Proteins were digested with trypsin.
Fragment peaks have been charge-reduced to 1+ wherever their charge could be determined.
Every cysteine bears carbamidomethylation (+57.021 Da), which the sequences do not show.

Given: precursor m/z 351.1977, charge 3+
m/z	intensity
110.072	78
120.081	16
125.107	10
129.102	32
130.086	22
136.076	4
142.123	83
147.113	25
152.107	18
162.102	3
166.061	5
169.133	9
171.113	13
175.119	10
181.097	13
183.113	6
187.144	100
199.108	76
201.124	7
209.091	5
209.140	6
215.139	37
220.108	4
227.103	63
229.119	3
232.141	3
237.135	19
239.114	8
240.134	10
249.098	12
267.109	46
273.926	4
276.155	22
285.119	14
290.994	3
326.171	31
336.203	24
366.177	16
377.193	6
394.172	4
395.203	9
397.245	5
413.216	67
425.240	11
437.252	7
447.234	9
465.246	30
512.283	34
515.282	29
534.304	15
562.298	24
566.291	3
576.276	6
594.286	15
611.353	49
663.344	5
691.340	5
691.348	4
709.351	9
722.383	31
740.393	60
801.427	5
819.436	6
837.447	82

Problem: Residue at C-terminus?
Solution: Lysine (K)

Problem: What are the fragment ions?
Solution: 187.144 = a2; 837.447 = y7; 110.072 = immonium H; 199.108 = internal-TP; 413.216 = y3; 227.103 = internal-PE; 740.393 = y6; 611.353 = y5; 267.109 = internal-HE; 215.139 = b2; 512.283 = y4; 129.102 = y1-H2O; 722.383 = y6-H2O; 326.171 = internal-PEV; 465.246 = internal-EVVH; 147.113 = y1; 336.203 = internal-VVH; 562.298 = internal-PEVVH; 276.155 = y2; 130.086 = y1-NH3; 237.135 = internal-VH; 366.177 = internal-VHE; 181.097 = internal-TP-H2O; 171.113 = internal-TP-CO; 249.098 = internal-HE-H2O; 425.240 = internal-PEVV; 395.203 = y3-H2O; 239.114 = internal-HE-CO; 201.124 = internal-EV-CO; 819.436 = y7-H2O; 209.140 = internal-VH-CO; 209.091 = internal-PE-H2O; 691.340 = internal-PEVVHE; 229.119 = internal-EV

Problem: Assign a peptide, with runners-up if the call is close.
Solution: ITPEVVHEK
Conf.: near certain
Other candidates: none

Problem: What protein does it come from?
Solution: SFRICE_001598 (SFRICE_001598, A0A2H1WVC5, Spodoptera frugiperda), residues 454 to 462 (not unique: other genes encoding it, 2).

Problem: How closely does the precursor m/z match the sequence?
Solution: By calculation the m/z is 351.1976, which means an error of +0.3 ppm.

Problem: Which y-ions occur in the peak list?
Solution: y1, y2, y3, y4, y5, y6 and y7.